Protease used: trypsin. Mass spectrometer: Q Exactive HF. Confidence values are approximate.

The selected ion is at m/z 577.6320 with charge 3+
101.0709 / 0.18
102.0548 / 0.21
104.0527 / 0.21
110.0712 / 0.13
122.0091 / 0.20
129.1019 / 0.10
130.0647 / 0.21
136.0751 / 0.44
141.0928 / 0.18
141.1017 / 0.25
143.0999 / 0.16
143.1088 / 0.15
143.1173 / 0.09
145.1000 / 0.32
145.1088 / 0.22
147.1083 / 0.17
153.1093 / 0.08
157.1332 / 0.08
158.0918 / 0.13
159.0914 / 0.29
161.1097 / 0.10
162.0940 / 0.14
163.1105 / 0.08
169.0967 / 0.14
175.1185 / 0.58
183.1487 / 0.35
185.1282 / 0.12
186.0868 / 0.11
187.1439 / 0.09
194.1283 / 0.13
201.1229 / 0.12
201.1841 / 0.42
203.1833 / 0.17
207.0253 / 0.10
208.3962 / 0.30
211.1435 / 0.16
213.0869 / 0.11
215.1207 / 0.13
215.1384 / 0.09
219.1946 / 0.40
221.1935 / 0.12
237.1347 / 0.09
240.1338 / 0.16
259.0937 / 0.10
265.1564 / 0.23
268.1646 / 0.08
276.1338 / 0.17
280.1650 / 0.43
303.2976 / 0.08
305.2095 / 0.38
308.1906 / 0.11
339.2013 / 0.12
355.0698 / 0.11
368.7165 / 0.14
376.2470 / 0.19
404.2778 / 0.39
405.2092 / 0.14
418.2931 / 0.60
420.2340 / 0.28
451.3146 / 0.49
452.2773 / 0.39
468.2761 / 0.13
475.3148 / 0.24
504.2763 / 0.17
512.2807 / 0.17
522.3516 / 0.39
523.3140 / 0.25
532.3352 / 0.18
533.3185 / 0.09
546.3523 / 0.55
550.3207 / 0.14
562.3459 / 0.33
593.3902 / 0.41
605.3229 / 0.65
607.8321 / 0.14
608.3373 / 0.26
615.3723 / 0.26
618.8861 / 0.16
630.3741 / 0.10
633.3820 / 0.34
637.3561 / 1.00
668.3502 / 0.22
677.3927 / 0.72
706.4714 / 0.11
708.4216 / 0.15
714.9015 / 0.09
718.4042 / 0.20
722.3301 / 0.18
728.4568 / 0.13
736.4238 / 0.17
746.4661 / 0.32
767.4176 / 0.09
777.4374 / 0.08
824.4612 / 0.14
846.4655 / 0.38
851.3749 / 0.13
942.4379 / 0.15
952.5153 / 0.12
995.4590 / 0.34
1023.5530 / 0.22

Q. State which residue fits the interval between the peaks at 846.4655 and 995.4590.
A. The difference is 148.9935, which corresponds to cysteine (C) with methylthio (MMTS) blocking, residue mass 148.9969.

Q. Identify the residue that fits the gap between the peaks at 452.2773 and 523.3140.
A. The peaks are 71.0367 apart, matching alanine (A) with residue mass 71.0371.

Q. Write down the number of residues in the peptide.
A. Residues: 13.

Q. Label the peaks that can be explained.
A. 637.3561: b3, 605.3229: y5, 175.1185: y1, 452.2773: b1, 305.2095: intact tag, 846.4655: y8, 995.4590: y9, 523.3140: b2, 102.0548: imm E, 718.4042: y6, 504.2763: y4, 736.4238: b4, 942.4379: b6, 405.2092: y3, 158.0918: y1-NH3

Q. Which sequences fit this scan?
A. {"(itraq8)-FANVC(mmts)GALTVTER": "firm, 99%"}
Further peaks fit a co-eluting peptide: (itraq8)-AVAMFQALAAK(itraq8)/3 at m/z 577.01, with 451.3146: y1, 475.3148: b2, 522.3516: y2, 546.3523: b3, 593.3902: y3, 677.3927: b4, 706.4714: y4, 824.4612: b5, 952.5153: b6, 1023.5530: b7